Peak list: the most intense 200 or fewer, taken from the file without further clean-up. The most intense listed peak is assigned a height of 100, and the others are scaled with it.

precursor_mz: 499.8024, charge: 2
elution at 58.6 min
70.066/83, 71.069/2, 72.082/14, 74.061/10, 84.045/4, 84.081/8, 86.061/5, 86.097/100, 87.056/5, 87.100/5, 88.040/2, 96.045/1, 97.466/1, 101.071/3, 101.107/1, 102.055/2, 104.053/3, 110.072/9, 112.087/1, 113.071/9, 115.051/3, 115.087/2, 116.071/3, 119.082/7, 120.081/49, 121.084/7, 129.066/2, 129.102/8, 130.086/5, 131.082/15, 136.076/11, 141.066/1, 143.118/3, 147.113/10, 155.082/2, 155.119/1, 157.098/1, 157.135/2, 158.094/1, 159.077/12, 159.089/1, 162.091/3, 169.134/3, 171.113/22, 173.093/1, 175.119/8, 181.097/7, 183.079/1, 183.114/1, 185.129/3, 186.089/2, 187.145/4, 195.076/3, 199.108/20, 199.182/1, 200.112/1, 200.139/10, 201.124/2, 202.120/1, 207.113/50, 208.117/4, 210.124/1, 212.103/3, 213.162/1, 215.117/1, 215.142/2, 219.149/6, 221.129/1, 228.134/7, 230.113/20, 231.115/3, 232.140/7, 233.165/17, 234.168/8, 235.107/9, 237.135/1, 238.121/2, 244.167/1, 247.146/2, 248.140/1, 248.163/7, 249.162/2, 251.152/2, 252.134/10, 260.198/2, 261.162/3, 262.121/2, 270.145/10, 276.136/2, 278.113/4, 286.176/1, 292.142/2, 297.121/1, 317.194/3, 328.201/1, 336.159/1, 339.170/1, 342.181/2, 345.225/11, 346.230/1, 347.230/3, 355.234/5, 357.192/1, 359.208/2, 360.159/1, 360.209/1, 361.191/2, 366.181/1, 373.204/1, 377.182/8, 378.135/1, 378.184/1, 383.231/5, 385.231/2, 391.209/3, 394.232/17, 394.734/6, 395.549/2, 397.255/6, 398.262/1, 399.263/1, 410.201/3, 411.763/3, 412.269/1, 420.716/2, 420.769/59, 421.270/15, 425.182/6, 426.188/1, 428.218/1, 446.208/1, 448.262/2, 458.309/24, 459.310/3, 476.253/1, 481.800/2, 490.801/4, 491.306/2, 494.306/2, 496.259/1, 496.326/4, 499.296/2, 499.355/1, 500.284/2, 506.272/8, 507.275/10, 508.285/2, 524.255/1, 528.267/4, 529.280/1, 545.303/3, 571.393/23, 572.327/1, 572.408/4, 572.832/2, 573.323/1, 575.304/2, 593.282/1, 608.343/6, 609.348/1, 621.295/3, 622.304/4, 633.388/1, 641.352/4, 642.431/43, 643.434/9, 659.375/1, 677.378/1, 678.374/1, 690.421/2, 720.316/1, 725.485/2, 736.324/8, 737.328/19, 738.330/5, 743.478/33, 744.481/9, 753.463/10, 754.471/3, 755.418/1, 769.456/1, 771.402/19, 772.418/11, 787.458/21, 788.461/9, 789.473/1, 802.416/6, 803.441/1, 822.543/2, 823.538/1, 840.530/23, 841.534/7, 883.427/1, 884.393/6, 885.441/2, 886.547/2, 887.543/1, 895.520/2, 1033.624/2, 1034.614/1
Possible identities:
1. GTPTAILIGR, probability 99%
Chemical formula: C44H79N13O13
Error: -1.8 ppm
Bond coverage: 8 of 9
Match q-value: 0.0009
Observed mass: 997.590 Da
Residues the ladder does not order: G1-T2
Assigned peaks:
175.119  y1
232.140  y2
345.225  y3
458.309  y4
571.393  y5
642.431  y6
743.478  y7
840.530  y8
420.769  y8^2
159.077  b2
428.218  b5
158.094  y1-NH3
328.201  y3-NH3
411.763  y8-H2O^2
141.066  b2-H2O
238.121  b3-H2O
339.170  b4-H2O
410.201  b5-H2O
131.082  a2
228.134  a3
490.801  precursor-H2O^2
143.118  int IG-CO
155.082  int TA-H2O
157.135  int AI-CO
171.113  int IG
173.093  int TA
181.097  int TP-H2O
185.129  int AI
199.108  int TP
252.134  int PTA-H2O
270.145  int PTA
286.176  int TAI
383.231  int PTAI
399.263  int TAIL
70.066  imm P
74.061  imm T
86.097  imm L/I
112.087  imm R-NH3
71.069  imm P iso1
87.100  imm L/I iso1
200.112  int TP iso1
346.230  y3 iso1
421.270  y8^2 iso1
459.310  y4 iso1
491.306  precursor-H2O^2 iso1
643.434  y6 iso1
744.481  y7 iso1
841.534  y8 iso1

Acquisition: The sample was prepared from Methylocystis hydrogenophila. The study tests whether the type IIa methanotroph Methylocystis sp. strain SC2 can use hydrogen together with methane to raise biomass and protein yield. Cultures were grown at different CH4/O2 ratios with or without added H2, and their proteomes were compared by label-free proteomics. Experimental condition: strain: SC2; material: cells. Proteolysis was carried out with trypsin. The data come from Q Exactive.